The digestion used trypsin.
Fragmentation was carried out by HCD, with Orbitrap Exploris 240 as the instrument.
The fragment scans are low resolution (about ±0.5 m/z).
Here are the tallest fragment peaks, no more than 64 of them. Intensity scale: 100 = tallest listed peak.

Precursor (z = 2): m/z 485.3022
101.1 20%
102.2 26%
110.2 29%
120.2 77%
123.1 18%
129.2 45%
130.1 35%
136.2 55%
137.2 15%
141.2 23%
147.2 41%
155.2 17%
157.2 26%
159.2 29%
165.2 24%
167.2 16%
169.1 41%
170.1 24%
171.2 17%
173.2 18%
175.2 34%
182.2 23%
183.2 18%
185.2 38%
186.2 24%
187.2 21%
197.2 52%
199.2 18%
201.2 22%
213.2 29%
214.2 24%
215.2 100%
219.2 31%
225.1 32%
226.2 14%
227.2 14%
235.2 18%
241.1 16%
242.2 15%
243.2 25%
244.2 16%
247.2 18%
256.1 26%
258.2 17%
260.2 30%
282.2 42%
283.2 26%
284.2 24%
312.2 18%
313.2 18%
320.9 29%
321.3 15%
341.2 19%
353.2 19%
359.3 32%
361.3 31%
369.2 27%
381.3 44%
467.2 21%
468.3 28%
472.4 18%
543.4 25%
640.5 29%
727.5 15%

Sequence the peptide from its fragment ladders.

Neutral mass 968.590 Da (precursor m/z 485.3022, 2+).

y fragments, read from the C-terminus, starting with one water and one proton (19.018):
y1 147.2: +128.2 = K/Q
y2 260.2: +113.0 = L/I
y3 359.3: +99.1 = V
y4 472.4: +113.1 = L/I
y5 543.4: +71.0 = A
y6 640.5: +97.1 = P
y7 727.5: +87.0 = S
Going from the last y ion to the whole peptide (MH+): 242.1 = a mass that would fit E + L/I, or K/Q + N

These steps get as far as <gap 242.1>SPALVL(K/Q), leaving the gaps open. L stands for leucine or isoleucine, which have the same mass.

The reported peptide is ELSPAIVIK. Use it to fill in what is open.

242.1 = EL (calculated 242.127)
Peptide mass: 968.591 Da (calculated).

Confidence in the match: very strong, 99%
Peak annotations:
| m/z | ion |
|---|---|
| 215.2 | a(2) |
| 129.2 | y(1)-H2O |
| 147.2 | y(1) |
| 225.1 | b(2)-H2O |
| 359.3 | y(3) |
| 260.2 | y(2) |
| 640.5 | y(6) |
| 320.9 | y(6)++ |
| 102.2 | a(1) |
| 243.2 | b(2) |
| 543.4 | y(5) |
| 341.2 | y(3)-H2O |
| 472.4 | y(4) |
| 312.2 | b(3)-H2O |
| 727.5 | y(7) |